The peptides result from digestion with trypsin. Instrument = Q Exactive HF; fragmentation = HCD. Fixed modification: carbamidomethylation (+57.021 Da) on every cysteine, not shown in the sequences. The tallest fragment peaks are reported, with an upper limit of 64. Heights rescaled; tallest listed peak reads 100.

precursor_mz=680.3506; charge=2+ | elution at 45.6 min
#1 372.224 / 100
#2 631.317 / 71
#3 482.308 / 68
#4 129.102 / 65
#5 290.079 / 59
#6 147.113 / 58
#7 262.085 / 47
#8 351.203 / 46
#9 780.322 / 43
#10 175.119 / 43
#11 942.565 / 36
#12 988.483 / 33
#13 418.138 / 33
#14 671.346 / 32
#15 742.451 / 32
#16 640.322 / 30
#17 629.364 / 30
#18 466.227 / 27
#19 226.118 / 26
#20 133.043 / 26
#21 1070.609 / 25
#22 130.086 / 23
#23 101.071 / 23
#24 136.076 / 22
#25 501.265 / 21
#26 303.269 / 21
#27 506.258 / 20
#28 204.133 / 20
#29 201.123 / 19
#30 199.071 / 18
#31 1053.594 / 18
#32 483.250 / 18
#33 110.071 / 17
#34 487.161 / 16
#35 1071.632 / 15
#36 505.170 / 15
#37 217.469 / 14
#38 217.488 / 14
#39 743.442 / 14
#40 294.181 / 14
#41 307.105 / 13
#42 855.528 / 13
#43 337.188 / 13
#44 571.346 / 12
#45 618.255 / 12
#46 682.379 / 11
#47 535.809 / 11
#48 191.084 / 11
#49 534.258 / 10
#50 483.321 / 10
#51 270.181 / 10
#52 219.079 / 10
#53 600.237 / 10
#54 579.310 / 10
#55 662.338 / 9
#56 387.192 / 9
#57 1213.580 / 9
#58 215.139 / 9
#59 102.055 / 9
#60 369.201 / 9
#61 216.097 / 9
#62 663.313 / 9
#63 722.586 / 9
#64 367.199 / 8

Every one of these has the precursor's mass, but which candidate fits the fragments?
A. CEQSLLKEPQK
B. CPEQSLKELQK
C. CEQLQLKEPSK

Best fit: A

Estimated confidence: high
Fragment assignments:
147.113,y1
372.224,y3
501.265,y4
629.364,y5
742.451,y6
855.528,y7
942.565,y8
1070.609,y9
535.809,y9^2+
290.079,b2
418.138,b3
505.170,b4
618.255,b5
988.483,b8
1213.580,b10
129.102,y1-H2O
130.086,y1-NH3
483.250,y4-H2O
1053.594,y9-NH3
487.161,b4-H2O
600.237,b5-H2O
534.258,b9-H2O^2+
133.043,a1
262.085,a2
671.346,prec-H2O^2+
201.123,int. SL
216.097,int. QS
226.118,int. PQ
101.071,imm. Q
102.055,imm. E